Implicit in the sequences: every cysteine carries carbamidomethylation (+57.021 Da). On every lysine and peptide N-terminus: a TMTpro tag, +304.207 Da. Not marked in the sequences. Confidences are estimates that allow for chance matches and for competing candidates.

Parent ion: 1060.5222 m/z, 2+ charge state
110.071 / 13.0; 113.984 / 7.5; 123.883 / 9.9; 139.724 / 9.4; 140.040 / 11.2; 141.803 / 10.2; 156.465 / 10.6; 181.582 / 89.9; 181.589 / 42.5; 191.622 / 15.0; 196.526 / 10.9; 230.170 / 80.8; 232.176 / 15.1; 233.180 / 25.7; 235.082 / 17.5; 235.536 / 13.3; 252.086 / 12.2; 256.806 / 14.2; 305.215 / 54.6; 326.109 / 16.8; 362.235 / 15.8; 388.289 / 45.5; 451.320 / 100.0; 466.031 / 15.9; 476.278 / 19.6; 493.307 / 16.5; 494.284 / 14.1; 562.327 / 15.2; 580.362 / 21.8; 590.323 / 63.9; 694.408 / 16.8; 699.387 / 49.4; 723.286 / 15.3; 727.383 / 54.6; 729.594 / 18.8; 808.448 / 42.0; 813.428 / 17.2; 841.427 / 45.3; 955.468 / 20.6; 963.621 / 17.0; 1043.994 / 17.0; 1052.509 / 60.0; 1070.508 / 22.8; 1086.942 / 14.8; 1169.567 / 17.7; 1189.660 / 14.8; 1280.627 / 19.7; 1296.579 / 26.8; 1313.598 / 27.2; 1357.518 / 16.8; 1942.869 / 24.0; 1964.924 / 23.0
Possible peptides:
#1 GNNHNNNQDNNEK | 0.99
PTMs: only the fixed ones
Chemical formula: C72[13C]14H136N26[15N]4O32
Share of listed intensity explained: 40%
Backbone bonds with an ion: 10 of 12
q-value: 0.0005
Order not shown by the fragments: N7-D9
Fragment annotation: 110.071 is H immonium; 305.215 is whole tag; 362.235 is b1; 451.320 is y1; 476.278 is b2; 562.327 is a3; 580.362 is y2; 590.323 is b3; 694.408 is y3; 699.387 is a4; 727.383 is b4; 808.448 is y4; 813.428 is a5; 841.427 is b5; 955.468 is b6

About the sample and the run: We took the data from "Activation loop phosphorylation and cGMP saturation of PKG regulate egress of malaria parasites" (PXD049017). organism=Plasmodium falciparum 3D7. The sample: strain: 3D7; material: schizonts; treatment: compound 2 for 2 h then washout for 15 min; extract: phosphopeptides (SMOAC TiO2 and Fe-NTA), high pH reversed-phase fraction; tmt mix: PKG-GFP control, pkg T695A and pkg T695E lines (rapamycin treated), 3 biological x 2 technical replicates; fraction: 4. Enzyme: trypsin. The peptide ions were fragmented by HCD; the mass spectrometer was Orbitrap Eclipse.